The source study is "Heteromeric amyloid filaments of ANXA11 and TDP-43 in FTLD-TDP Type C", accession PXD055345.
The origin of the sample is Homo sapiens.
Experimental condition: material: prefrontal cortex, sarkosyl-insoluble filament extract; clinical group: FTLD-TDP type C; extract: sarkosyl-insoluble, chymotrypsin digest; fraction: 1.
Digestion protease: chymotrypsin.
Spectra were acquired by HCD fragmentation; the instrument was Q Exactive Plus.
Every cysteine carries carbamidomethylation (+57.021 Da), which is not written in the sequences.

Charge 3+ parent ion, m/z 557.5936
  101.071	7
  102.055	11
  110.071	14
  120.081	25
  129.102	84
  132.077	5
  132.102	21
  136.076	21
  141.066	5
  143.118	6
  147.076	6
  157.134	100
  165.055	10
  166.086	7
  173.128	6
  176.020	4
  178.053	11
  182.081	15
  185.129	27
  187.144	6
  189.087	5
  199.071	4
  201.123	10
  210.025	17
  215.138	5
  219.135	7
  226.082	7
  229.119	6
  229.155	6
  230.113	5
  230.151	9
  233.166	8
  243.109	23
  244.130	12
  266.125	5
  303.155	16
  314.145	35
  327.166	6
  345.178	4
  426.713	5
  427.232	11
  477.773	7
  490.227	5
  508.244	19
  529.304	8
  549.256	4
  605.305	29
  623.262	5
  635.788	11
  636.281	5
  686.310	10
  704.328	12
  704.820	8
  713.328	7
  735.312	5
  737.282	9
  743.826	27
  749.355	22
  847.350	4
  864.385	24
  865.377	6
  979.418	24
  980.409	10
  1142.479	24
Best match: AIDTKYN[Deamidated]DGSPGREF (98%)
Calculated monoisotopic mass: 1669.7584 Da
Mass error: +0.4 ppm
Matched intensity: 49%
Backbone bonds with an ion: 10 of 14
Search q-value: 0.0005
Source protein: Choline transporter-like protein 1 (SLC44A1, Q8WWI5)
Taxon: Homo sapiens
Measured neutral mass: 1669.759 Da
Order not shown by the fragments: A1-I2, Y6-N7, G12-E14
Marked peaks:
102.055	imm E
120.081	imm F
136.076	imm Y
157.134	a2
166.086	y1
185.129	b2
201.123	int. ID-CO
229.119	int. ID
230.151	int. TK
303.155	y5 2+
327.166	int. DTK-H2O
345.178	int. DTK
490.227	b9 2+
508.244	y4
529.304	b5
605.305	y5
635.788	y11 2+
686.310	y12 2+
735.312	y13-NH3 2+
743.826	y13 2+
749.355	y7
847.350	y8-NH3
864.385	y8
1142.479	y10